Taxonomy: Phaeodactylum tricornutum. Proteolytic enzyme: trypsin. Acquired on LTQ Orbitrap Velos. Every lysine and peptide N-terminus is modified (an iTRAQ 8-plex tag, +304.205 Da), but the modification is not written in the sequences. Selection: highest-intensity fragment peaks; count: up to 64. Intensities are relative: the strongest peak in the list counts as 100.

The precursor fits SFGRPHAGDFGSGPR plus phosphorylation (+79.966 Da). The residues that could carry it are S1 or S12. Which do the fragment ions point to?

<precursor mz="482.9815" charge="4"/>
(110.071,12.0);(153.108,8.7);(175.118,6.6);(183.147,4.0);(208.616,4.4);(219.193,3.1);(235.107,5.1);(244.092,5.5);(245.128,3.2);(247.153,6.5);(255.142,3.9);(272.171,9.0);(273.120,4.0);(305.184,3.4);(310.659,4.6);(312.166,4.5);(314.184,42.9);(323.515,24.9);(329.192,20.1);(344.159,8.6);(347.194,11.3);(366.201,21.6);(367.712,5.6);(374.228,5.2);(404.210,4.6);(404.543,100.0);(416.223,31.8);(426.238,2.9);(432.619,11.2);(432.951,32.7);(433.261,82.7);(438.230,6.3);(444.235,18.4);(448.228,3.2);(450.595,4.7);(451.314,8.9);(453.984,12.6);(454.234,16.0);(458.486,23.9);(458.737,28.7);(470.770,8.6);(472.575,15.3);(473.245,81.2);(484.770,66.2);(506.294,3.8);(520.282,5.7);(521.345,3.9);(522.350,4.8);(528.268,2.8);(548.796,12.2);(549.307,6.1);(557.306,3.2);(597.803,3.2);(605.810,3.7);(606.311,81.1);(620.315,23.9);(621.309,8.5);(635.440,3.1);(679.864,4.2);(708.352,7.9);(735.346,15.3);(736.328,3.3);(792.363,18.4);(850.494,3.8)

For y4 at 416.223, y5 at 473.245 and y6 at 620.315, S1 gives a match and placement on S12 gives none. The modification lies on S1, hence S[Phospho]FGRPHAGDFGSGPR.

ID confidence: confident
Fragment annotation:
mz,ion
110.071,immonium H
175.118,y1
208.616,y4++
244.092,int. AGD
255.142,y2-NH3
272.171,y2
310.659,y6++
312.166,y3-NH3
329.192,y3
367.712,b4-H3PO4++
416.223,y4
458.486,p-H3PO4++++
458.737,p-H3PO4++++ isotope
473.245,y5
484.770,b6-H3PO4++
520.282,b7-H3PO4++
548.796,b8-H3PO4++
606.311,b9-H3PO4++
620.315,y6
708.352,b11-H3PO4++
735.346,y7
792.363,y8